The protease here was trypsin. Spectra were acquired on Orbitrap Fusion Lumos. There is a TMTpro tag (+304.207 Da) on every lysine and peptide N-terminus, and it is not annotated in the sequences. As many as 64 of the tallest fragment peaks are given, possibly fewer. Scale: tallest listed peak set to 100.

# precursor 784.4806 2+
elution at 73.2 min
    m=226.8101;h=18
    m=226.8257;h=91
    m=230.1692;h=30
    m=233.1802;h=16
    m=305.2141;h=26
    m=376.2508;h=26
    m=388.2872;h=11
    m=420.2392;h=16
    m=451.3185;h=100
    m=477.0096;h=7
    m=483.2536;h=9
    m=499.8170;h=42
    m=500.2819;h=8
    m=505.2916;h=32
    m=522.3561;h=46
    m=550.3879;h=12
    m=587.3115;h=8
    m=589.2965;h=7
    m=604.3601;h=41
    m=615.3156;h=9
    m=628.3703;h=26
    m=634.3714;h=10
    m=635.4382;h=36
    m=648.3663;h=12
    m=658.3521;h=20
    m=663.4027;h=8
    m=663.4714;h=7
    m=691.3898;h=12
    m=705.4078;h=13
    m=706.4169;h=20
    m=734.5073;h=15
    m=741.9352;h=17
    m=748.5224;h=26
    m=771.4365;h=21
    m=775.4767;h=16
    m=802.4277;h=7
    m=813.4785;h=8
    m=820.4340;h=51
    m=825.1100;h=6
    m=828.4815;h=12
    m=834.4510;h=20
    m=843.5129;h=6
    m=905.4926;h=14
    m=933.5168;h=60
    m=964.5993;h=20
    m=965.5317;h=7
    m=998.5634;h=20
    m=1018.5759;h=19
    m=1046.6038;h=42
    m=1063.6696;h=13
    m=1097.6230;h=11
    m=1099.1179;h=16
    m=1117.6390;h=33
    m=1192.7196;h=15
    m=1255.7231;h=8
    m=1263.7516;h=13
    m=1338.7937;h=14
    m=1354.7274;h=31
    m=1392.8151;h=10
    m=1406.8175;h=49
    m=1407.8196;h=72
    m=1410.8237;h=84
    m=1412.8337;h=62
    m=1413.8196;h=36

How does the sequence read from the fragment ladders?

Given a precursor m/z of 784.4806 and a charge of 2+, the neutral mass equals 1566.947 Da.

Series: y; read from: C-terminus; start: water plus a proton (19.018):
y1 451.3185: +432.3007 = K(+304.21)
y2 522.3561: +71.0376 = A
y3 635.4382: +113.0821 = L/I
y4 748.5224: +113.0842 = L/I
y6 964.5993: +216.0769 = possibly C + L/I, or D + T, or E + S
y7 1063.6696: +99.0703 = V
Last y ion to MH+: 504.28 = possibly A + E, or C + P, after taking off the terminal +304.21

b series, reading in from the N-terminus, initial value a proton (1.007):
b1 376.2508: +375.2435 = A with the terminal +304.21
b2 505.2916: +129.0408 = E
b3 604.3601: +99.0685 = V
b4 691.3898: +87.0297 = S
b5 820.4340: +129.0442 = E
b6 933.5168: +113.0828 = L/I
b7 1046.6038: +113.0870 = L/I
b8 1117.6390: +71.0352 = A
Mass difference, last b ion to MH+ minus H2O: 432.30 = K(+304.21)

Sequence matched: AEVSELLAK (theoretical mass 1566.948 Da). Note that the steps do not separate L from I.

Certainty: very high
Fragment matches:
ion	m/z
intact tag	305.21
b1	376.25
y1	451.32
b2	505.29
y2	522.36
b3	604.36
y3	635.44
b4	691.39
y4	748.52
precursor-H2O++	775.48
b5-H2O	802.43
b5	820.43
b6	933.52
y6	964.60
b7	1046.60
y7	1063.67
b8	1117.64